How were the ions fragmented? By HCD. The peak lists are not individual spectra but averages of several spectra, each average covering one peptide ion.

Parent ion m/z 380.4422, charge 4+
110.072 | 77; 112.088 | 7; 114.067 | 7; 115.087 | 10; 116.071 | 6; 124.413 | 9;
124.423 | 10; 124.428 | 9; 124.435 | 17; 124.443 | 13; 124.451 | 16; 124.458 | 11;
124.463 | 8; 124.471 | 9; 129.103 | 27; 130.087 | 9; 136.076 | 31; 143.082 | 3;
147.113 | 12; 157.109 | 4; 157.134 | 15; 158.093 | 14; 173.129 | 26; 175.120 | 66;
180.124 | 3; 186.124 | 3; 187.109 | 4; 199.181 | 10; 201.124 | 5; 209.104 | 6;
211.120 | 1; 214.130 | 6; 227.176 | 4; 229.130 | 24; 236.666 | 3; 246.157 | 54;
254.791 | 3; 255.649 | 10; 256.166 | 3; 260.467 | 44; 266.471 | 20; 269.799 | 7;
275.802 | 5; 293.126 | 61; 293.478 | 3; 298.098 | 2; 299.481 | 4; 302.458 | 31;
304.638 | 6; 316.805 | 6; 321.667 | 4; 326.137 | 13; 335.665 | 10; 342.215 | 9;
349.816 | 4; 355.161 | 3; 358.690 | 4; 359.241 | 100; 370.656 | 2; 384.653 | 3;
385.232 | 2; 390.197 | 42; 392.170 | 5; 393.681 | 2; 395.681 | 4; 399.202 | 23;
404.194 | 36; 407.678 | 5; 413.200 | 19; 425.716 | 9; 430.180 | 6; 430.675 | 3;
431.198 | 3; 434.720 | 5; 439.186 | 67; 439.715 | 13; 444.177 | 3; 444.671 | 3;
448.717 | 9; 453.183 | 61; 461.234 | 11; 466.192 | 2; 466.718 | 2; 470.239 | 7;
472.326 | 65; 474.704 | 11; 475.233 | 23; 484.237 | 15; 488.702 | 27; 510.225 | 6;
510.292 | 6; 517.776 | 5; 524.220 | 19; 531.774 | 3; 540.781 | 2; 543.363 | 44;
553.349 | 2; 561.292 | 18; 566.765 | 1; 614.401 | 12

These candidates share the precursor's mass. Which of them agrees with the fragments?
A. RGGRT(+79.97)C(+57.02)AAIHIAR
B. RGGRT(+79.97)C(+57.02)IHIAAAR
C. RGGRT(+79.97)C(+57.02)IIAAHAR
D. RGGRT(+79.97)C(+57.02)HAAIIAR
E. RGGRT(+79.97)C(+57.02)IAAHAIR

The answer is RGGRT(+79.97)C(+57.02)HAAIIAR, option D.

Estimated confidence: 99%
Peak assignments: y1 at 175.120, y2 at 246.157, y3 at 359.241, y3²⁺ at 180.124, y4 at 472.326, y4²⁺ at 236.666, y5 at 543.363, y6 at 614.401, b2 at 214.130, b5²⁺ at 304.638, b6²⁺ at 384.653, b7²⁺ at 453.183, b7³⁺ at 302.458, b8²⁺ at 488.702, b8³⁺ at 326.137, b9²⁺ at 524.220, b9³⁺ at 349.816, y1-H2O at 157.109, y1-NH3 at 158.093, y2-NH3 at 229.130, y3-NH3 at 342.215, b5-H3PO4 at 510.292, b5-H3PO4²⁺ at 255.649, b6-H3PO4²⁺ at 335.665, b7-H3PO4²⁺ at 404.194, b7-H2O²⁺ at 444.177, b7-NH3²⁺ at 444.671, b8-H3PO4²⁺ at 439.715, b9-H3PO4²⁺ at 475.233, b10-H3PO4²⁺ at 531.774, int(AA-CO) at 115.087, int(AA) at 143.082, int(II-CO) at 199.181, int(HA) at 209.104, int(II) at 227.176, int(AAI) at 256.166, int(C(+57.02)H) at 298.098, Imm-H at 110.072, Imm-R-NH3 at 112.088